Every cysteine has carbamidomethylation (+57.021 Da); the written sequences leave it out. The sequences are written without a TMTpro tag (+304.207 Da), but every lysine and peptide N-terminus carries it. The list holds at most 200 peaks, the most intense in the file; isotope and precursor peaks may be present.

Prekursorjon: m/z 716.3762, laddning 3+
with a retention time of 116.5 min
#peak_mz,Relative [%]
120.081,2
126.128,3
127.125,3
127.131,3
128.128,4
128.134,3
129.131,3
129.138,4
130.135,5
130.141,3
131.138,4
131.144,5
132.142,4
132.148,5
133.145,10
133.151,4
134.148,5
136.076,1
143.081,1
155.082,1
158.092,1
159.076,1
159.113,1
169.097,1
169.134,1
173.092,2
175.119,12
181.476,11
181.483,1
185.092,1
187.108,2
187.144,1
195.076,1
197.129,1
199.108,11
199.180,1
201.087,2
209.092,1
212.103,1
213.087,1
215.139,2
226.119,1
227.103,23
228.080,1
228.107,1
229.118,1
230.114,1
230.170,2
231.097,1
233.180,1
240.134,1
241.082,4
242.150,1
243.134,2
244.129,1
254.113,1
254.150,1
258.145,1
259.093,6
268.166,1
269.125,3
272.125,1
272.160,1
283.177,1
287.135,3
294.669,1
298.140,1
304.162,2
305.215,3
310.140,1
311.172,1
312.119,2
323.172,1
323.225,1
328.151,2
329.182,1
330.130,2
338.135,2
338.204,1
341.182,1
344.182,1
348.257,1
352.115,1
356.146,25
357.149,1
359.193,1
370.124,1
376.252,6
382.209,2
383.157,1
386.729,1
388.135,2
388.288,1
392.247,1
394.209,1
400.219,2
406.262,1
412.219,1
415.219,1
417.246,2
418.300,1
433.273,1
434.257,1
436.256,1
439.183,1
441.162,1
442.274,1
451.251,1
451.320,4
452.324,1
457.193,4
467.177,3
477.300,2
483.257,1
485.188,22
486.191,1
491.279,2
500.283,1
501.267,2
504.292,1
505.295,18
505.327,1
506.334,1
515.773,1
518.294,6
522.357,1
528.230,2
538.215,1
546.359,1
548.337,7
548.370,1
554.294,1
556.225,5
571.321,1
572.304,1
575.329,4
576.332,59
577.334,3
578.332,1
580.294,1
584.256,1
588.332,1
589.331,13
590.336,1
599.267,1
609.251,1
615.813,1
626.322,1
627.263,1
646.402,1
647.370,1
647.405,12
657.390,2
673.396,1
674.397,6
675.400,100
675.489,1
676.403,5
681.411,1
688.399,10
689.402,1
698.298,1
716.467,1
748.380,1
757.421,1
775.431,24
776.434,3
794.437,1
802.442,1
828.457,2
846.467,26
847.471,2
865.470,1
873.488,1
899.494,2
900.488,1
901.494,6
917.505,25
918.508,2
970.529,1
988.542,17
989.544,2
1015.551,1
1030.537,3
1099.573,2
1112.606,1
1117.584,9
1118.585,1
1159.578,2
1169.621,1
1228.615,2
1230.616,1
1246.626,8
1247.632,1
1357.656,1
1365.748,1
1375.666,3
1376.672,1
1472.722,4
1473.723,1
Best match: AEAVPEEEAAASVATLER
Probability correct: 0.99
Molecular formula: C85[13C]7H152N22[15N]2O34
Theoretical neutral mass: 2146.1078 Da
Error: -0.5 ppm
Protein match: Neurabin-2 (Ppp1r9b, Q6R891)
Protein positions: 347-364
Organism: Mus musculus
Measured neutral mass: 2146.107 Da
Residues the ladder does not order: none
Annotation:
tag reporter 126.128
tag reporter 127.125
tag reporter 127.131
tag reporter 128.128
tag reporter 128.134
tag reporter 129.131
tag reporter 129.138
tag reporter 130.135
tag reporter 130.141
tag reporter 131.138
tag reporter 131.144
tag reporter 132.142
tag reporter 132.148
tag reporter 133.145
tag reporter 133.151
tag reporter 134.148
AA internal 143.081
AT-H2O internal 155.082
y1-NH3 158.092
AS internal 159.076
SV-CO internal 159.113
SV-H2O internal 169.097
VP-CO internal 169.134
AT internal 173.092
y1 175.119
SV internal 187.108
TL-CO internal 187.144
VP internal 197.129
PE-CO internal 199.108
EA internal 201.087
PE-H2O internal 209.092
AAS-H2O internal 212.103
TL internal 215.139
PE internal 227.103
PE internal iso1 228.107
AAS internal 230.114
EE-CO internal 231.097
ASV-H2O internal 240.134
EE-H2O internal 241.082
LE internal 243.134
EAA-H2O internal 254.113
VAT-H2O internal 254.150
ASV internal 258.145
EE internal 259.093
AVP internal 268.166
EAA internal 272.125
VAT internal 272.160
y2-NH3 287.135
y2 304.162
intact tag 305.215
EEA-H2O internal 312.119
AASV internal 329.182
EEA internal 330.130
PEE-H2O internal 338.135
TLE internal 344.182
a1 348.257
PEE internal 356.146
PEE internal iso1 357.149
SVAT internal 359.193
EEE-H2O internal 370.124
b1 376.252
EEE internal 388.135
y3-NH3 400.219
ATLE internal 415.219
y3 417.246
a2 477.300
PEEE internal 485.188
PEEE internal iso1 486.191
y4-H2O 500.283
y4-NH3 501.267
b2 505.295
y4 518.294
a3 548.337
PEEEA internal 556.225
y5-H2O 571.321
y5-NH3 572.304
b3 576.332
b3 iso1 577.334
y5 589.331
y5 iso1 590.336
PEEEAA internal 627.263
a4 647.405
b4-H2O 657.390
b4 675.400
b4 iso1 676.403
y6 688.399
y6 iso1 689.402
y7-H2O 757.421
y7 775.431
y7 iso1 776.434
y8-H2O 828.457
y8 846.467
y8 iso1 847.471
y9-H2O 899.494
b6 901.494
y9 917.505
y9 iso1 918.508
y10-H2O 970.529
y10 988.542
y10 iso1 989.544
b7 1030.537
y11-H2O 1099.573
y11 1117.584
y11 iso1 1118.585
b8 1159.578
y12-H2O 1228.615
b9 1230.616
y12 1246.626
y12 iso1 1247.632
y13-H2O 1357.656
y13 1375.666
y13 iso1 1376.672
y14 1472.722
y14 iso1 1473.723

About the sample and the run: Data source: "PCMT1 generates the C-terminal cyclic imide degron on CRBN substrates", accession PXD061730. Organisms in this study: Homo sapiens and Mus musculus. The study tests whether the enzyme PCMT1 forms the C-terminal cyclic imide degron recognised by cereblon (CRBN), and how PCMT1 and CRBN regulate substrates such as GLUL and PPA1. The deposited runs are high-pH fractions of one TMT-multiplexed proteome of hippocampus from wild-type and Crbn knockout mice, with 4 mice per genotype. Sample details: run type: fraction series; material: hippocampus; tmt channels: wild type and Crbn knockout mice (4 each); fraction: 4. The digest was prepared with trypsin. For these measurements the instrument was Orbitrap Eclipse and fragmentation was done by HCD.